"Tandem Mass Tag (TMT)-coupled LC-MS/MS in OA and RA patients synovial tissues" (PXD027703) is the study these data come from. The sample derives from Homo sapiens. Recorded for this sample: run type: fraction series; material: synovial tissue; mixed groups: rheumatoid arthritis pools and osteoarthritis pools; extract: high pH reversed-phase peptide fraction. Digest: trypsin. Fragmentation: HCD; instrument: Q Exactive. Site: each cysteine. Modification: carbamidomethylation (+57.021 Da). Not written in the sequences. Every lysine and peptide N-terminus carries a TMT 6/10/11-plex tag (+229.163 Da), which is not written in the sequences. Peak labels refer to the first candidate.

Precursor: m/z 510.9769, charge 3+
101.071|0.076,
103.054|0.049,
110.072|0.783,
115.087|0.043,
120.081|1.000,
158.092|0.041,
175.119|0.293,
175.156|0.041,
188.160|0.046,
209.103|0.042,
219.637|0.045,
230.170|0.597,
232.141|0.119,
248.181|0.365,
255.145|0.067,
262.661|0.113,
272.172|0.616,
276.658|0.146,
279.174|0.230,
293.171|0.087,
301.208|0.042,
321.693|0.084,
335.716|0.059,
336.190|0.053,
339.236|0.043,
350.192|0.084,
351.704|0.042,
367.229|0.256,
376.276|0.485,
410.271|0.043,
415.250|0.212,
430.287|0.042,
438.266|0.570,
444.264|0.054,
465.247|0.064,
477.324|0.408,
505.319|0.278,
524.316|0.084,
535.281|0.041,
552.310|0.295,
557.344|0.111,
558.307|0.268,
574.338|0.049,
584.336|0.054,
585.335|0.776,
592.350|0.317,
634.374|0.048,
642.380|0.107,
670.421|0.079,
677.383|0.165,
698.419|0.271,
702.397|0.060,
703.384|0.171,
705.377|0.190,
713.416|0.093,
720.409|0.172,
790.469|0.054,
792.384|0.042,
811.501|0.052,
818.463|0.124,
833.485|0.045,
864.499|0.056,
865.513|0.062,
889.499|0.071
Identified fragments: 376.28 is y1 +K, 477.32 is y2 +T, 592.35 is y3 +D, 720.41 is y4 +Q, 833.49 is y5 +L, 367.23 is b1 +H, 438.27 is b2 +A, 219.64 is b2^2, 585.34 is b3 +F, 293.17 is b3^2, 698.42 is b4 +I, 811.50 is b5 +L, 574.34 is y3-H2O, 702.40 is y4-H2O, 703.38 is y4-NH3, 351.70 is y4-H2O^2, 339.24 is a1, 410.27 is a2, 557.34 is a3, 670.42 is a4, 101.07 is imm Q, 110.07 is imm H, 120.08 is imm F, 230.17 is cleaved tag
Best candidate: HAFILQDTK
Conf.: 0.90
Could also be: nothing close
Calculated monoisotopic mass: 1529.8972 Da
Share of listed intensity explained: 57%
Protein: Complement C2 (C2, P06681)
Taxon: Homo sapiens